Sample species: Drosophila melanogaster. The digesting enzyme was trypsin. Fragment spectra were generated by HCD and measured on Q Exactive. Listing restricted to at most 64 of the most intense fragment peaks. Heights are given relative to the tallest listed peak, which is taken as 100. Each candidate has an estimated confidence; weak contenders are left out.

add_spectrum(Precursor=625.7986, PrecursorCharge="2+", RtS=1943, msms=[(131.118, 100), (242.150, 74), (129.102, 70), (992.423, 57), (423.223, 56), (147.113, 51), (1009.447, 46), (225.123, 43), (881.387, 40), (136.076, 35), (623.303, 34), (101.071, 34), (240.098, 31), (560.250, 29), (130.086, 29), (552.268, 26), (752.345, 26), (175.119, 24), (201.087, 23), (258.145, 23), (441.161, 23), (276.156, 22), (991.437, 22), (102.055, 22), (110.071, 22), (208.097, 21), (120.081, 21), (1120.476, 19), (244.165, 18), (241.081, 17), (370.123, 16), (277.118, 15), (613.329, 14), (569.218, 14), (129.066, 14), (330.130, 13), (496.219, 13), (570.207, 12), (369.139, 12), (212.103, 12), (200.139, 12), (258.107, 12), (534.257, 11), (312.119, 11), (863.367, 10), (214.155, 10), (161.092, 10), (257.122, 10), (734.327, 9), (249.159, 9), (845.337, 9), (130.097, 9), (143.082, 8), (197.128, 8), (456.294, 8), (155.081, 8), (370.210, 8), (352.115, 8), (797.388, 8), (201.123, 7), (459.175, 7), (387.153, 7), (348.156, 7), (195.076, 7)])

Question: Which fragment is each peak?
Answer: 147.113: y1 | 276.156: y2 | 423.223: y3 | 552.268: y4 | 623.303: y5 | 752.345: y6 | 881.387: y7 | 1009.447: y8 | 242.150: b2 | 370.210: b3 | 129.102: y1-H2O | 130.086: y1-NH3 | 258.145: y2-H2O | 534.257: y4-H2O | 991.437: y8-H2O | 992.423: y8-NH3 | 496.219: y8-H2O++ | 1120.476: y9-NH3 | 560.250: y9-H2O++ | 225.123: b2-NH3 | 214.155: a2 | 201.087: int. EA | 240.098: int. QE-H2O | 257.122: int. QQ | 258.107: int. QE | 277.118: int. EF | 312.119: int. EEA-H2O | 330.130: int. EEA | 348.156: int. AEF | 369.139: int. QEE-H2O | 387.153: int. QEE | 459.175: int. EEAE | 101.071: immonium Q | 102.055: immonium E | 120.081: immonium F

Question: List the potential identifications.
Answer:
1. LQQEEAEFEK (confidence 99%)

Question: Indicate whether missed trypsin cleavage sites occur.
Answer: Zero.

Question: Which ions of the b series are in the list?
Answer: b2 and b3.

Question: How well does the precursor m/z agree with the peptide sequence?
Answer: Error in ppm: 0.0 (calculated m/z 625.7986).